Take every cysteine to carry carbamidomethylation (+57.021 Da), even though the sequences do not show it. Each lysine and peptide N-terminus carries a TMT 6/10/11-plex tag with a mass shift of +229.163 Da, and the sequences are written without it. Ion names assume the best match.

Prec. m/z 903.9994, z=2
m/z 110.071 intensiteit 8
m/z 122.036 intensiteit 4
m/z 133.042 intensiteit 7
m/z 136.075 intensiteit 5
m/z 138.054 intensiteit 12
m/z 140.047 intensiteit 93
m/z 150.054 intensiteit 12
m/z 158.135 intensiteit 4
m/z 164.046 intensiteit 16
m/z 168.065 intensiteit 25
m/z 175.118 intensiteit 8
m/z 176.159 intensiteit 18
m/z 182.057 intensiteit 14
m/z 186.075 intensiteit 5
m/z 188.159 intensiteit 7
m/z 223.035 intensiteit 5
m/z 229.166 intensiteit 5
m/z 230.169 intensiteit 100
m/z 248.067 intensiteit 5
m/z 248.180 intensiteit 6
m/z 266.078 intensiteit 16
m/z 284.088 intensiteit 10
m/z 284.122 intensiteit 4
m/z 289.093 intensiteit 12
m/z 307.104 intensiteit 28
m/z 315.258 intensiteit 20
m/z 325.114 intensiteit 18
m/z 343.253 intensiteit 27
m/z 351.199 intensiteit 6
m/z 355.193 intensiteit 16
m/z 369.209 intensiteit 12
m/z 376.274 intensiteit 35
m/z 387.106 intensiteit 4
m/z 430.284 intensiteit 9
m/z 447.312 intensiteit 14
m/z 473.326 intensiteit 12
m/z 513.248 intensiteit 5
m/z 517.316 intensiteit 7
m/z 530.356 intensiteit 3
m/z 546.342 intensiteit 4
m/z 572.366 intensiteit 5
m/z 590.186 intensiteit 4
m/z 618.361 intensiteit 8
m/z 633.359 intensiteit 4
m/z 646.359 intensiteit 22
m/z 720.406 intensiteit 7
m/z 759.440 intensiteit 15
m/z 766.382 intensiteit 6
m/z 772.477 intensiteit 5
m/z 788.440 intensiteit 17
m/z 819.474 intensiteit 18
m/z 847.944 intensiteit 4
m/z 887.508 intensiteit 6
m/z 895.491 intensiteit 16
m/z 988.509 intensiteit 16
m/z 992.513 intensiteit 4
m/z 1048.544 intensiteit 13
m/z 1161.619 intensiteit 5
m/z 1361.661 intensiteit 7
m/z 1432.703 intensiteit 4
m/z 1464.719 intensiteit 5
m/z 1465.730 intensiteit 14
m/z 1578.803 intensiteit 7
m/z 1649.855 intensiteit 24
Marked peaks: 230.169 -> whole tag, 315.258 -> a1, 343.253 -> b1, 376.274 -> y1, 430.284 -> b2, 447.312 -> y2, 517.316 -> b3, 618.361 -> a4, 646.359 -> b4, 720.406 -> y5, 759.440 -> b5, 819.474 -> y6, 988.509 -> b8, 1048.544 -> y9, 1161.619 -> y10, 1464.719 -> y13
Assignment: ISSEIGGDVGSQ[Deamidated]AK (95%)
Modifications: deamidation on Q12; Elemental formula: C71[13C]8H133N17[15N]2O28; Theoretical neutral mass: 1805.9777 Da; Backbone bonds with an ion: 9 of 13; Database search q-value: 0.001; Protein: Adenylyl cyclase-associated protein (NEMVEDRAFT_v1g161560, A7RQH5); Residues: 58-71

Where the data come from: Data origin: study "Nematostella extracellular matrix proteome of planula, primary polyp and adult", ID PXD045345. Sample source (organism): Nematostella vectensis. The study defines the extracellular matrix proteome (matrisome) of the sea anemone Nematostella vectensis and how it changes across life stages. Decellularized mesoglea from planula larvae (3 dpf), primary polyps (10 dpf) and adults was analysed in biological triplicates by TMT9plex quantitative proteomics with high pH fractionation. Experimental condition: material: decellularized mesoglea (extracellular matrix). The enzyme used for digestion was trypsin. The data come from Q Exactive.